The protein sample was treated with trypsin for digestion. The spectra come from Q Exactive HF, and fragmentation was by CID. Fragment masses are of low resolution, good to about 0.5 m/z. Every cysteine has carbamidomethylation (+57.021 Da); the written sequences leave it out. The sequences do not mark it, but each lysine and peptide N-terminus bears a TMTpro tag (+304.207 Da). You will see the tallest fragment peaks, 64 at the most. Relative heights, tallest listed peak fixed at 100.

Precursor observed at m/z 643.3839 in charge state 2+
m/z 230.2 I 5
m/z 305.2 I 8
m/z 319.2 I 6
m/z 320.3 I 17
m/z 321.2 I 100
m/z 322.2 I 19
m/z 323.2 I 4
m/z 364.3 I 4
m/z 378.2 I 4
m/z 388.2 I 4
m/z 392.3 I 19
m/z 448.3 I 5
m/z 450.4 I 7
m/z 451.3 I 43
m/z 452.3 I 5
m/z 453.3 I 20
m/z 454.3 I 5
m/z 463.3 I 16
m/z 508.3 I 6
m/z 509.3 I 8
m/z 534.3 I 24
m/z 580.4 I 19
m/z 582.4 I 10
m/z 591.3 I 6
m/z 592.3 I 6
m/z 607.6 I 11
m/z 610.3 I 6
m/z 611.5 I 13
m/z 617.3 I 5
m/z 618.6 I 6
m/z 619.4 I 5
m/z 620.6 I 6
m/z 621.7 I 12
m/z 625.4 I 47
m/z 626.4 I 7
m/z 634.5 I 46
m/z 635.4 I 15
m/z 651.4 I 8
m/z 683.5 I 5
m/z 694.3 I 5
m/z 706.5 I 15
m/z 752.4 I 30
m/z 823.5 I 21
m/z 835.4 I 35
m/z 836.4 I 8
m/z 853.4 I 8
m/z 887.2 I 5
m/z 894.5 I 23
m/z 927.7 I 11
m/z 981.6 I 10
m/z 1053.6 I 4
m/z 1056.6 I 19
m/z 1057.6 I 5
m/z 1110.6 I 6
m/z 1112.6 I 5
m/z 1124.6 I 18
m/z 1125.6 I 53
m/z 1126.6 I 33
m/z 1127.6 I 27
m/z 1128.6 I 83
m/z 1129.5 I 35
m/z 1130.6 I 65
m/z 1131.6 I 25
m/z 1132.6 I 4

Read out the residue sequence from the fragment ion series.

The neutral mass of the precursor (m/z 643.3839, 2+) is 1284.753 Da.

Here is the y series, read from the C-terminus and starting from water plus a proton (19.018):
y1 451.3: +432.3 = K(+304.21)
y2 580.4: +129.1 = E
y3 651.4: +71.0 = A
y4 752.4: +101.0 = T
y5 823.5: +71.1 = A
y6 894.5: +71.0 = A
The whole peptide (MH+) lies 391.3 above the last y ion, matching S with the terminal +304.21

b ladder, read from the N-terminal end, beginning with a proton (1.007):
b1 392.3: +391.3 = S with the terminal +304.21
b2 463.3: +71.0 = A
b3 534.3: +71.0 = A
b5 706.5: +172.2 = possibly A + T, or D + G
b6 835.4: +128.9 = E
Interval from the last b ion to the full peptide (MH+ less H2O): 432.3 = K(+304.21)

We match the spectrum to SAATAEK, calculated mass 1284.753 Da.

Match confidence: 0.99
Peak assignments:
364.3,a1
392.3,b1
451.3,y1
452.3,y1 13C
463.3,b2
534.3,b3
580.4,y2
617.3,b4-H2O
634.5,precursor-H2O++
651.4,y3
706.5,b5
752.4,y4
823.5,y5
835.4,b6
836.4,b6 13C
894.5,y6